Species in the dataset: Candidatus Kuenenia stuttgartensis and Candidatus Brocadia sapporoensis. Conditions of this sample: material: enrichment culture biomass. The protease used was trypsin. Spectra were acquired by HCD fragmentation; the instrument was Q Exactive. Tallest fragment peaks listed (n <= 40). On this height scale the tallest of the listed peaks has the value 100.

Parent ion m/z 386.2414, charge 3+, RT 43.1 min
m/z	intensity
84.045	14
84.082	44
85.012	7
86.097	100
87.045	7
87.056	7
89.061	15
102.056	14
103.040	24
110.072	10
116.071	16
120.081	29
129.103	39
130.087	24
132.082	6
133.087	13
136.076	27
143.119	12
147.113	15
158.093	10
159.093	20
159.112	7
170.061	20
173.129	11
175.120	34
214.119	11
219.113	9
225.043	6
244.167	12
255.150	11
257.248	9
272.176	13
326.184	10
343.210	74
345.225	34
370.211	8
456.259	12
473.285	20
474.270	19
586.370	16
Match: KILTNLEGIR
Confidence in the match: fairly high, 90%
Molecular formula: C51H93N15O15
Calculated mass: 1155.6976 Da
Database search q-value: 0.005
Observed mass: 1155.702 Da
Order not fixed by the main ion series: K1-L6, G8-I9
Peaks accounted for: 86.097 immonium L/I, 84.082 immonium K-NH3, 175.120 y1, 345.225 y3, 474.270 y4, 84.045 immonium E-H2O, 102.056 immonium E, 456.259 y4-H2O, 158.093 y1-NH3, 87.056 immonium N